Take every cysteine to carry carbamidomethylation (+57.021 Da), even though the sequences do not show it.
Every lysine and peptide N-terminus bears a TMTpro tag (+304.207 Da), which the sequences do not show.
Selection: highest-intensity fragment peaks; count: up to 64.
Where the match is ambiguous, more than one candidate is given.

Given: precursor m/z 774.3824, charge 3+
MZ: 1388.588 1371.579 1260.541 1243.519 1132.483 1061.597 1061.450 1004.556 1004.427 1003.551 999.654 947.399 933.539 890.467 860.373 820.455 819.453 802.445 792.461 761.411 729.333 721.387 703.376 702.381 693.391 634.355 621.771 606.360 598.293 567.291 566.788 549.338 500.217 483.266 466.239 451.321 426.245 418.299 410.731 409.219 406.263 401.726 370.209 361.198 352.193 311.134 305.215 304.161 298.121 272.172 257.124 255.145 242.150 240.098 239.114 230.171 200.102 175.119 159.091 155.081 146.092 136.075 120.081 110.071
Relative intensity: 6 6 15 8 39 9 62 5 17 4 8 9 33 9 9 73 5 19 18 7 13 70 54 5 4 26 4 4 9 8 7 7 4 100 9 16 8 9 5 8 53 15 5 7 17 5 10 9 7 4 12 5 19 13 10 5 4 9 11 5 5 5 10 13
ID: TPMSVLQQAGGSMMDGPGPR, confident, 99%
Modified residues: only the fixed ones
Mass error: -1.9 ppm
Intensity explained: 76%
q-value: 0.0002
Protein: Serine/arginine repetitive matrix protein 2 (SRRM2, Q9UQ35)
Protein positions: 2144-2163
Species: Homo sapiens
Measured neutral mass: 2320.125 Da
Stretches of unproven order: P2-M3, P17-G18
Peak assignments: 155.081 = int GP | 175.119 = y1 | 200.102 = int QA | 242.150 = int LQ | 255.145 = y2-NH3 | 257.124 = int QQ | 272.172 = y2 | 305.215 = whole tag | 370.209 = int LQQ | 406.263 = b1 | 409.219 = y4-NH3 | 426.245 = y4 | 466.239 = y5-NH3 | 483.266 = y5 | 598.293 = y6 | 606.360 = a3 | 621.771 = y13-H2O++ | 634.355 = b3 | 693.391 = a4 | 703.376 = b4-H2O | 721.387 = b4 | 729.333 = y7 | 792.461 = a5 | 802.445 = b5-H2O | 820.455 = b5 | 860.373 = y8 | 933.539 = b6 | 947.399 = y9 | 1004.427 = y10 | 1061.450 = y11 | 1061.597 = b7 | 1132.483 = y12 | 1243.519 = y13-NH3 | 1260.541 = y13 | 1371.579 = y14-NH3

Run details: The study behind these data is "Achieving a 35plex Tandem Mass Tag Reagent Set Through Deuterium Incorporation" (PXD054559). Derived from Homo sapiens. The sample: material: cells. Cleaved with trypsin. MS/MS fragmentation: HCD.